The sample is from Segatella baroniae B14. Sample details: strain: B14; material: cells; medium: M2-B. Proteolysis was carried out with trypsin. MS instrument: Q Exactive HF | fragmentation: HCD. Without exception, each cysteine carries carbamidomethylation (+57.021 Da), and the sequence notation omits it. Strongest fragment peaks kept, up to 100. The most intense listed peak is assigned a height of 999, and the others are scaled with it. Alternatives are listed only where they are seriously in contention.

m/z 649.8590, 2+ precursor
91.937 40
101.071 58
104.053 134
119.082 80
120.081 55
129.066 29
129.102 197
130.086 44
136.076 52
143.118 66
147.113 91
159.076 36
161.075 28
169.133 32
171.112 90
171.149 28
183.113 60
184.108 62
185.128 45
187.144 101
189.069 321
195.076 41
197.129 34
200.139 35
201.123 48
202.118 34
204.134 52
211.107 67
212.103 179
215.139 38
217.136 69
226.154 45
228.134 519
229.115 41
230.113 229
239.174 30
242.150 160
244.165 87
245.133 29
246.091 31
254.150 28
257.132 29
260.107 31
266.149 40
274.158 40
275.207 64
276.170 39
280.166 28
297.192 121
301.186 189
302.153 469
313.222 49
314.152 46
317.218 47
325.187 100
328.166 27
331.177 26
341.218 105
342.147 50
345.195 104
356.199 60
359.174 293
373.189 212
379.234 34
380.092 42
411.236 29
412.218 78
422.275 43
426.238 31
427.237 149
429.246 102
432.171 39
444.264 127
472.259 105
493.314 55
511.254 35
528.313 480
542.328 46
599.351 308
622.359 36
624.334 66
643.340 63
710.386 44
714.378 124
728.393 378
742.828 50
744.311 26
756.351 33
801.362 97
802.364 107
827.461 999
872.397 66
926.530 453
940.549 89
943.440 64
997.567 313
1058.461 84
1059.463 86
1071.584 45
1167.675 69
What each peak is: 101.071 = imm. Q | 104.053 = imm. M | 129.102 = y1-18 | 130.086 = y1-17 | 143.118 = int. GL-28 | 147.113 = y1 | 161.075 = a2 | 171.112 = int. GL | 185.128 = int. LA | 189.069 = b2 | 226.154 = y2-18 | 242.150 = int. LQ | 244.165 = y2 | 274.158 = a3 | 301.186 = y3 | 302.153 = b3 | 341.218 = int. GLAV | 345.195 = a4 | 373.189 = b4 | 411.236 = y4-18 | 412.218 = y4-17 | 429.246 = y4 | 444.264 = a5 | 472.259 = b5 | 542.328 = y5 | 599.351 = y6 | 710.386 = y7-18 | 728.393 = y7 | 827.461 = y8 | 926.530 = y9 | 997.567 = y10 | 1167.675 = y12
Ranked matches:
1) MGLAVVEGLQGPK (0.99)
Modifications: none
Precursor mass error: -2.3 ppm
Matched intensity: 52%
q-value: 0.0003